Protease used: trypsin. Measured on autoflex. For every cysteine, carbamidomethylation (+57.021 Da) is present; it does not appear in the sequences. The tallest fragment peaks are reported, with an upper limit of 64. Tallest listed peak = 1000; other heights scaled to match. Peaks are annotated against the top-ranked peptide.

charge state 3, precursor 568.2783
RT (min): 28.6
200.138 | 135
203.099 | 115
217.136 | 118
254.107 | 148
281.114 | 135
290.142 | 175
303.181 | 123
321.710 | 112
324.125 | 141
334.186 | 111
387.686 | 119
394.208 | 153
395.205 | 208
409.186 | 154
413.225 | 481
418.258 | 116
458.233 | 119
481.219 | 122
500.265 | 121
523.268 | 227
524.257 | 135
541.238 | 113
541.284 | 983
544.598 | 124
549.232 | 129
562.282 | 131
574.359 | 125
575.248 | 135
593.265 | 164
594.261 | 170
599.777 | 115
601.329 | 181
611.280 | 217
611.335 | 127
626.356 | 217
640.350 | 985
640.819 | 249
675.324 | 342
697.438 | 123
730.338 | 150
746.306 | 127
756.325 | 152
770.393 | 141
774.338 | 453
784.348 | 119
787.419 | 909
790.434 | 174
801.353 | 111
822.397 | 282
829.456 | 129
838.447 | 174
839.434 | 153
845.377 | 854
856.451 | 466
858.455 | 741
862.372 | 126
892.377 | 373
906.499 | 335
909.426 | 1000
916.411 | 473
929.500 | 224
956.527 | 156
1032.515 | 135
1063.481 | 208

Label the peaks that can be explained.
y3 +THR	413.225
y4 +Q	541.284
y5 +V	640.350
y6 +F	787.419
y6++	394.208
y7 +A	858.455
y8 +A	929.500
y11++ +STY	640.819
y14+++ +DHV	544.598
b3 +ADH	324.125
b6 +VST	611.280
b7 +Y	774.338
b8 +A	845.377
b9 +A	916.411
b10 +F	1063.481
y4-H2O	523.268
y4-NH3	524.257
y6-NH3	770.393
b4-H2O++	203.099
b6-H2O	593.265
b7-H2O	756.325
parent-H2O+++	562.282

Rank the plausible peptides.
#1 ADHVSTYAAFVQTHR - 0.99